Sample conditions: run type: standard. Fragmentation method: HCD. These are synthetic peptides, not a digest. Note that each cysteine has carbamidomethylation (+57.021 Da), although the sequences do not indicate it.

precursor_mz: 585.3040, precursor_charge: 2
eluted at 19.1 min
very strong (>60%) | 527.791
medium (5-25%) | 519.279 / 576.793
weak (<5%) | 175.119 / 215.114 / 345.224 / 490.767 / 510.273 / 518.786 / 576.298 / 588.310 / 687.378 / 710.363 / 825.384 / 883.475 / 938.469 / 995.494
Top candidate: DGPGRVNELGR [99%]
Calculated monoisotopic mass: 1168.5949 Da
Precursor error: -1.2 ppm
Explained intensity: 98%
Ion assignments:
* 175.119 = y1
* 215.114 = y2-NH3
* 345.224 = y3
* 490.767 = y9-NH3++
* 518.786 = y10-H2O++
* 519.279 = y10-NH3++
* 527.791 = y10++
* 576.298 = p-H2O++
* 576.793 = p-NH3++
* 588.310 = y5
* 687.378 = y6
* 825.384 = b8
* 883.475 = y8-NH3
* 938.469 = b9
* 995.494 = b10